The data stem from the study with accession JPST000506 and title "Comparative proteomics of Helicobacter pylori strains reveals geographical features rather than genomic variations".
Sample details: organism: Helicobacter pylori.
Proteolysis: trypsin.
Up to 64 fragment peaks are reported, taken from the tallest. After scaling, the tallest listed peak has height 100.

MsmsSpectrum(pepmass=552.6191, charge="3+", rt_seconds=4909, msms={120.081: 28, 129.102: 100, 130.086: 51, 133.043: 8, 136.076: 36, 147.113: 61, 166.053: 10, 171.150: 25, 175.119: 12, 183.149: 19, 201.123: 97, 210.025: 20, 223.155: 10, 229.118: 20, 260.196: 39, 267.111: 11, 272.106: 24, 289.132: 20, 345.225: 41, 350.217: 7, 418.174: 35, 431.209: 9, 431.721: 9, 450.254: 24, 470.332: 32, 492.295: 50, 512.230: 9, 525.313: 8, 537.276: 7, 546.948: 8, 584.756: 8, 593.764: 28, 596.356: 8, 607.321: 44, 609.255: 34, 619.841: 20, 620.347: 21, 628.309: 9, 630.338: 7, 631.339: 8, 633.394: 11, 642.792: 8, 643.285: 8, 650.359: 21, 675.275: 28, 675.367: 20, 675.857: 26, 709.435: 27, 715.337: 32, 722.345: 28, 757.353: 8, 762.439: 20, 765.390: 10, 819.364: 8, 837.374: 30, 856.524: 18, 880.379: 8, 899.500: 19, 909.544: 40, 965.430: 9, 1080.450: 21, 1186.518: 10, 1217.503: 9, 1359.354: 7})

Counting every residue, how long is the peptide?
13 residues in total.

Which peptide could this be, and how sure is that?
#1 C[Carbamidomethyl]KEPLEHEYPLLK, secure, 99%

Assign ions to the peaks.
y(1)-18 = 129.102, y(1)-17 = 130.086, a(1) = 133.043, Y immonium = 136.076, y(1) = 147.113, y(2) = 260.196, b(2)-17 = 272.106, b(2) = 289.132, b(3) = 418.174, y(7)^2 = 450.254, y(4) = 470.332, b(8)^2 = 512.230, prec-17^3 = 546.948, b(9)-18^2 = 584.756, b(9)^2 = 593.764, y(10)^2 = 619.841, y(10)^2 isotope = 620.347, b(5) = 628.309, y(5) = 633.394, b(6) = 757.353, y(6) = 762.439, y(7) = 899.500, b(9) = 1186.518

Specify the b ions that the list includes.
b2, b3, b5, b6, b8 and b9.

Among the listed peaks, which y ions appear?
y1, y2, y4, y5, y6, y7 and y10.